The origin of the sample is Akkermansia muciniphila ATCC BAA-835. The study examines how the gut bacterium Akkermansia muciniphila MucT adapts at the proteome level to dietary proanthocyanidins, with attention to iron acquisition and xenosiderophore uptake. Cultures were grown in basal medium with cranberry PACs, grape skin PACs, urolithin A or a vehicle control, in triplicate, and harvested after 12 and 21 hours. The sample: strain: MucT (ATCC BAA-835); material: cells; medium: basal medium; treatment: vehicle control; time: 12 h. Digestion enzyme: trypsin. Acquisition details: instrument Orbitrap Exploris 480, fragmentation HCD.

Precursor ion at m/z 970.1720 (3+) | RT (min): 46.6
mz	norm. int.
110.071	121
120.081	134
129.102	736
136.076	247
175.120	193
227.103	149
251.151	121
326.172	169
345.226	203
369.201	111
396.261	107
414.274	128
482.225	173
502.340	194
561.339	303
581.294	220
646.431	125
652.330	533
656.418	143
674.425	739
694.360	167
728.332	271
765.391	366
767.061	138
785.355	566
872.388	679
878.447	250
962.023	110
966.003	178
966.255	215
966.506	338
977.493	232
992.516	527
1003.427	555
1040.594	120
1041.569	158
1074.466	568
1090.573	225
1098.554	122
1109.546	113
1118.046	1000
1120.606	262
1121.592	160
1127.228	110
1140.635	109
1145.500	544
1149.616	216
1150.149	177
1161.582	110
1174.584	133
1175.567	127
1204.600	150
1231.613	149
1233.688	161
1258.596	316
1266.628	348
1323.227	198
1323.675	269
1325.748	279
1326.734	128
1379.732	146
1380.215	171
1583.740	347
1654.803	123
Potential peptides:
1) ATKLFIPGPTEVAPEVLAAMSGPMMGHR [firm, 99%]
Calculated monoisotopic mass: 2907.4809 Da; Mass error: +4.6 ppm; Cleavages seen: 14 of 27; From protein: Alanine--glyoxylate transaminase (Amuc_0703, B2UQ05); Position in protein: 2-29; Protein's organism: Akkermansia muciniphila
Annotation: y1 = 175.120; y3 = 369.201; y6 = 728.332; y7 = 785.355; y8 = 872.388; y9 = 1003.427; y10 = 1074.466; y11 = 1145.500; y12 = 1258.596; y15 = 1583.740; y16 = 1654.803; y22++ = 1118.046; y23++ = 1174.584; b4 = 414.274; b5 = 561.339; b6 = 674.425; b13 = 1325.748; b4-H2O = 396.261; b6-H2O = 656.418; a6 = 646.431; internal PE = 227.103; internal PEV = 326.172; internal PGPTE = 482.225; internal KLFI = 502.340; internal PGPTEV = 581.294; Imm-H = 110.071; Imm-F = 120.081